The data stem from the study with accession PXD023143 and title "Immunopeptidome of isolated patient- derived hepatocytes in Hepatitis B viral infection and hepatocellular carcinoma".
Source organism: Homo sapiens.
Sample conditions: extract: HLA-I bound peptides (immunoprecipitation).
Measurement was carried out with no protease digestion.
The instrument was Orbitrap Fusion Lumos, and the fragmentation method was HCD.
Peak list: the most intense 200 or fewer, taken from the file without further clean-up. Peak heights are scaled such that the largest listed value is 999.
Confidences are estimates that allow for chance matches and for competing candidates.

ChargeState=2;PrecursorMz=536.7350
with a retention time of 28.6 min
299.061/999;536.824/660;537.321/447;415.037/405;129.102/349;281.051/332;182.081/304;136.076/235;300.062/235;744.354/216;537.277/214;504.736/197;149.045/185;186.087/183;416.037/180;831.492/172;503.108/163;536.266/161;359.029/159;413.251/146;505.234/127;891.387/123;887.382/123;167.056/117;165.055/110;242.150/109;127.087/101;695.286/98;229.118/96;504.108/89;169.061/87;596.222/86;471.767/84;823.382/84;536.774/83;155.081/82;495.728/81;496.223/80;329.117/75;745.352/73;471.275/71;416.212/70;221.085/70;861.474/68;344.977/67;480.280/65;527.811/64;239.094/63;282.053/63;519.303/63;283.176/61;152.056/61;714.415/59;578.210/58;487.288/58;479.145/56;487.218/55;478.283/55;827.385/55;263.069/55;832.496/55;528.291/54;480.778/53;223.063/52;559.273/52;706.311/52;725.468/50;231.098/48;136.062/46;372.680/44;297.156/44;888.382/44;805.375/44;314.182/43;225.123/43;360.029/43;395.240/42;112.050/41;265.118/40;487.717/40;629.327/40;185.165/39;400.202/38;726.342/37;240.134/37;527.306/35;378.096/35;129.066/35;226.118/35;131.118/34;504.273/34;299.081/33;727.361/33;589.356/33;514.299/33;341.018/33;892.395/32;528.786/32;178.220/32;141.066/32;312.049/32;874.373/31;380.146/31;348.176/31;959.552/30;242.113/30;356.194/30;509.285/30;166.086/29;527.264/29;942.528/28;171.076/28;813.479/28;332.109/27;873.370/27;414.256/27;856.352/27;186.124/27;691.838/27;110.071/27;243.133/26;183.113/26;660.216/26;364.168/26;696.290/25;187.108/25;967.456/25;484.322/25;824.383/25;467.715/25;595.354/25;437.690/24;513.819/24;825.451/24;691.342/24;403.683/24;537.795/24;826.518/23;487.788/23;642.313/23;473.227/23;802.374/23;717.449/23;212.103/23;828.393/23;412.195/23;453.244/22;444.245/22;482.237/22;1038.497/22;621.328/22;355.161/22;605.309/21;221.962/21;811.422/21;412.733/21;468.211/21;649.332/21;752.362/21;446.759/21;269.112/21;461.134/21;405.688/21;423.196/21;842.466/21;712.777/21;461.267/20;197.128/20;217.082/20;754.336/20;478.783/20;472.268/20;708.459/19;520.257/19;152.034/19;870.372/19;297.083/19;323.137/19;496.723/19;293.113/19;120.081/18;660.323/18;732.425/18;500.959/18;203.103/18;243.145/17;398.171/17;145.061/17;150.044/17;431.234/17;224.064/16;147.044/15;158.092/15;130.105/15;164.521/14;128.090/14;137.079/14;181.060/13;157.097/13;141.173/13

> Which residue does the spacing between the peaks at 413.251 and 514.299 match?
The gap comes to 101.048. The residue that fits is threonine (T), residue mass 101.048.

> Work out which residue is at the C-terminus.
Y, tyrosine.

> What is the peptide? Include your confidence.
GQKVTDDM(+15.99)Y
Probability correct: 99%

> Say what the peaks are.
182.081: y1 | 329.117: y2 | 660.216: y5 | 887.382: y7 | 186.087: b2 | 314.182: b3 | 413.251: b4 | 514.299: b5 | 629.327: b6 | 744.354: b7 | 372.680: b7^2 | 891.387: b8 | 265.118: y2-64 | 380.146: y3-64 | 596.222: y5-64 | 695.286: y6-64 | 823.382: y7-64 | 169.061: b2-17 | 297.156: b3-17 | 395.240: b4-18 | 726.342: b7-18 | 364.168: b7-17^2 | 827.385: b8-64 | 873.370: b8-18 | 158.092: a2 | 504.736: p-64^2 | 332.109: internal TDD | 378.096: internal DDM(+15.99) | 444.245: internal KVTD | 479.145: internal TDDM(+15.99) | 136.076: imm(Y) | 137.079: imm(Y) M+1 | 414.256: b4 M+1 | 505.234: p-64^2 M+1 | 696.290: y6-64 M+1 | 745.352: b7 M+1 | 824.383: y7-64 M+1 | 828.393: b8-64 M+1 | 888.382: y7 M+1 | 892.395: b8 M+1